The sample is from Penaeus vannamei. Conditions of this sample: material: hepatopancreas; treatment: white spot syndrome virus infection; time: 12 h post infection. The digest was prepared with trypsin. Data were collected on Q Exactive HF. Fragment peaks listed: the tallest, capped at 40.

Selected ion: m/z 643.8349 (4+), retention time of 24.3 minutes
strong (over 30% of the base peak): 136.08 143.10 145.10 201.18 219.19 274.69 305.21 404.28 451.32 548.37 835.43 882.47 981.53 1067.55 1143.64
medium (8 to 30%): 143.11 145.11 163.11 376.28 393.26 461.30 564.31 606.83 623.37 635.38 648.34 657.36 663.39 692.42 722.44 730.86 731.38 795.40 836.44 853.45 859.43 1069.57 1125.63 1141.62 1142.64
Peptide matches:
* (+304.21)-K(+304.21)NMDDTM(+15.99)EQYGSPK(+304.21) - very strong
Modifications: an iTRAQ 8-plex tag on the N-terminus, an iTRAQ 8-plex tag on K1, oxidation on M7 and an iTRAQ 8-plex tag on K14 | Precursor error: +1.1 ppm | Bonds covered: 8 of 13 | Observed mass: 2571.310 Da | Residues the ladder does not order: K1-D5, G11-S12
Interpreted peaks: 451.32 (y1 +K(+304.21)), 548.37 (y2 +P), 274.69 (y2^2), 692.42 (y4 +GS), 606.83 (b5^2), 657.36 (b6^2 +T), 730.86 (b7^2 +M(+15.99)), 795.40 (b8^2 +E), 859.43 (b9^2 +Q), 648.34 (b6-18^2), 136.08 (Imm-Y), 305.21 (cleaved tag)